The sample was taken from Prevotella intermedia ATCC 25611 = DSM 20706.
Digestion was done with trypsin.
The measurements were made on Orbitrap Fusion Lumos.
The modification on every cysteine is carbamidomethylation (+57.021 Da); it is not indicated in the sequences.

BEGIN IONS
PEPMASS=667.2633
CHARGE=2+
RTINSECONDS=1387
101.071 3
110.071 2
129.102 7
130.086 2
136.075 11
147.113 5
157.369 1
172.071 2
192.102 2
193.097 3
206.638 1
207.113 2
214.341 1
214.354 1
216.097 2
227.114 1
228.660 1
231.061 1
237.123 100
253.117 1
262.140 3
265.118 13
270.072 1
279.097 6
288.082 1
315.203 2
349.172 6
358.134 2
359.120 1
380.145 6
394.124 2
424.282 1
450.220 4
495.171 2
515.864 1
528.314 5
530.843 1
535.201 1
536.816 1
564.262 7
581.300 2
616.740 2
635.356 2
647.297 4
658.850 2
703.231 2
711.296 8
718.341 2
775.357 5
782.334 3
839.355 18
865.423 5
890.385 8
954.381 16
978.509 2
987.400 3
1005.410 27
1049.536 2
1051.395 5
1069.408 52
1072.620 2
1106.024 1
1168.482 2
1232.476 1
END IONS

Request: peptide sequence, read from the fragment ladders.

The precursor ion at m/z 667.2633 carries charge 2+, so its neutral mass is 1332.512 Da.

y series read C-terminus first; origin at water plus a proton (19.018):
y1 147.113: +128.095 = K
y2 262.140: +115.027 = D
y3 349.172: +87.032 = S
y4 450.220: +101.048 = T
y5 564.262: +114.042 = N
y6 711.296: +147.034 = M(+15.99)
y7 782.334: +71.038 = A
y8 839.355: +57.021 = G
y9 954.381: +115.026 = D
y10 1069.408: +115.027 = D
y11 1232.476: +163.068 = Y
Gap from the last y ion to MH+: 101.04 = T

b ions: N-terminus first, starting mass one proton (1.007):
b2 265.118: +264.111 = maybe T + Y; order not shown
b3 380.145: +115.027 = D
b4 495.171: +115.026 = D

Peptide: TYDDGAM[Oxidation]NTSDK | calculated mass: 1332.514 Da.

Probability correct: 99%
Peak identities: 129.102 = y1-18; 130.086 = y1-17; 136.075 = Y immonium; 147.113 = y1; 216.097 = internal NT; 231.061 = internal DD; 237.123 = a2; 262.140 = y2; 265.118 = b2; 279.097 = internal YD; 288.082 = internal DDG; 349.172 = y3; 359.120 = internal DDGA; 380.145 = b3; 394.124 = internal YDD; 450.220 = y4; 495.171 = b4; 564.262 = y5; 616.740 = y11(2+); 647.297 = y6-64; 711.296 = y6; 718.341 = y7-64; 775.357 = y8-64; 782.334 = y7; 839.355 = y8; 890.385 = y9-64; 954.381 = y9; 1005.410 = y10-64; 1051.395 = y10-18; 1069.408 = y10; 1168.482 = y11-64; 1232.476 = y11